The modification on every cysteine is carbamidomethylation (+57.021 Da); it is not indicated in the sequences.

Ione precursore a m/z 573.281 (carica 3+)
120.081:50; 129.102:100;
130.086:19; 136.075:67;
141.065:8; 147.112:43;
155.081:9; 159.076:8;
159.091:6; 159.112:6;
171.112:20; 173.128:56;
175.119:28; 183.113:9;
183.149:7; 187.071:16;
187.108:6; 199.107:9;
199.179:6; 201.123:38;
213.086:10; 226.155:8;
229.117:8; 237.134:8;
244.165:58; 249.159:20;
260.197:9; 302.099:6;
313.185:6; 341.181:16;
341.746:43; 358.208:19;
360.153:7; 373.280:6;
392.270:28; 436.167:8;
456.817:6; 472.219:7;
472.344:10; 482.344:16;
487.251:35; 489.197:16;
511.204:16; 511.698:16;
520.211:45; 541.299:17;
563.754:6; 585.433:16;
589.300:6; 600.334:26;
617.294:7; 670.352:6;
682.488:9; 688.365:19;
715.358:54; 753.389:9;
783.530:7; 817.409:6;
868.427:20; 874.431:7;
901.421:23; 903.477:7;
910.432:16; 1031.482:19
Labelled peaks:
147.112 y1
244.165 y2
358.208 y3
487.251 y4
600.334 y5
715.358 y6
901.421 y8
201.123 b2
541.299 b5
688.365 b6
817.409 b7
874.431 b8
129.102 y1-H2O
130.086 y1-NH3
226.155 y2-H2O
341.181 y3-NH3
183.113 b2-H2O
670.352 b6-H2O
173.128 a2
159.076 int EG-CO
187.071 int EG
213.086 int PD
229.117 int DL
302.099 int GED
360.153 int PDF
489.197 int PDFE
120.081 imm(F)
Peptide: SLKPDFEGEDLENPK
Probability correct: 0.99
PTMs: none; Chemical formula: C75H116N18O28; Calculated monoisotopic mass: 1716.8206 Da; Matched intensity: 56%

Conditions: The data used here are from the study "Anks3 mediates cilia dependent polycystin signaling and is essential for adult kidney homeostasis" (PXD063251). Derived from Mus musculus. Proteolysis: trypsin. The instrument was Q Exactive Plus.